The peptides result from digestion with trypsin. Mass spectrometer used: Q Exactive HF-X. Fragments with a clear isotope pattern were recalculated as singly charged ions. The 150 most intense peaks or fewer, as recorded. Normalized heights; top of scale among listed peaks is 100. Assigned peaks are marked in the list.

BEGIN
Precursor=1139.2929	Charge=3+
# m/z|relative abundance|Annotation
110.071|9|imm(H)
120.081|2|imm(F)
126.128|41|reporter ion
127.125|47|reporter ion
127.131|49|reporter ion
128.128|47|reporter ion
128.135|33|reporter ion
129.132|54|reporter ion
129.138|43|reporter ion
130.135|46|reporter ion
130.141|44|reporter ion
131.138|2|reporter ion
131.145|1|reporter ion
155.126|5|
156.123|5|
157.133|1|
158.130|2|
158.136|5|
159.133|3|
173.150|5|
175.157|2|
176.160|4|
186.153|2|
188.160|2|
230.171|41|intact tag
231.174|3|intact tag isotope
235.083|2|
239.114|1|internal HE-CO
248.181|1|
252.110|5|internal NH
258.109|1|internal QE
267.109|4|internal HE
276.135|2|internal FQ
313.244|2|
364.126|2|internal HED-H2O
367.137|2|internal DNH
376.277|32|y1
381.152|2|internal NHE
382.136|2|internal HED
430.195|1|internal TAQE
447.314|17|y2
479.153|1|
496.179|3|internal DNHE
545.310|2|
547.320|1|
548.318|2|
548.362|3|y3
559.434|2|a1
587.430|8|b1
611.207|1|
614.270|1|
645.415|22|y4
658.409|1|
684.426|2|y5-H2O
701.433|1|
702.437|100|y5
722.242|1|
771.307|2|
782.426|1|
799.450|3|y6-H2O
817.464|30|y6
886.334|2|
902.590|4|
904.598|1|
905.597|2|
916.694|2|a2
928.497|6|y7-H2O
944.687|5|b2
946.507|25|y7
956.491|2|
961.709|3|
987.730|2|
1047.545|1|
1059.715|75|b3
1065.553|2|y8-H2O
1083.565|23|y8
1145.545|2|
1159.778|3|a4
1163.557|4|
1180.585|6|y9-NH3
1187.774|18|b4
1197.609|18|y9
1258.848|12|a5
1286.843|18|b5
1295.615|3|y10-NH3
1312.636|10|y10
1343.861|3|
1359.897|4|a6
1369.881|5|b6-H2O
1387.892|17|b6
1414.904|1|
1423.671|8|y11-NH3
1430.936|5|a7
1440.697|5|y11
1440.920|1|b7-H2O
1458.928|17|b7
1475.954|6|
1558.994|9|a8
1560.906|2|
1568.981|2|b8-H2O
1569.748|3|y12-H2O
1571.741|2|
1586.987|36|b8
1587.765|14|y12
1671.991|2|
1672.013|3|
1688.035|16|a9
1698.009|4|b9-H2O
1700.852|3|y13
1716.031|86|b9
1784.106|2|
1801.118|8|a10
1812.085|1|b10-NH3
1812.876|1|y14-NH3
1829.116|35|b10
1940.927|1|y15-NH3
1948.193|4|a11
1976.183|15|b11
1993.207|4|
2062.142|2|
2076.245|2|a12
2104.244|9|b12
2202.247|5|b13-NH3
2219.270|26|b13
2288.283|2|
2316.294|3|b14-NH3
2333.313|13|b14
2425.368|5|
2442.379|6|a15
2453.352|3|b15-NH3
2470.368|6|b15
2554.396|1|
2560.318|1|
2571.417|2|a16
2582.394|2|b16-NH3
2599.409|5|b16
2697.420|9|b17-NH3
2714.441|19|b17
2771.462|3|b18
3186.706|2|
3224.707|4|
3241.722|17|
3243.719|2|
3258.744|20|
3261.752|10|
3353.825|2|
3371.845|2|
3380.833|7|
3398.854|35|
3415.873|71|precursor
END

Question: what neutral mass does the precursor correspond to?
3414.857 Da [(m/z − 1.00728) × 3].

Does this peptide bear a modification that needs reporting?
Yes, report a TMT 6/10/11-plex tag on the N-terminus, a TMT 6/10/11-plex tag on K1, a TMT 6/10/11-plex tag on K2 and a TMT 6/10/11-plex tag on K22.

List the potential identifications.
* [TMT6plex]-K[TMT6plex]K[TMT6plex]DQVTAQEIFQDNHEDGPTAK[TMT6plex], 99%

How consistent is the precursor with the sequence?
Calculated m/z: 1139.2924; error: +0.4 ppm.

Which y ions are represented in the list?
y1, y2, y3, y4, y5, y6, y7, y8, y9, y10, y11, y12 and y13.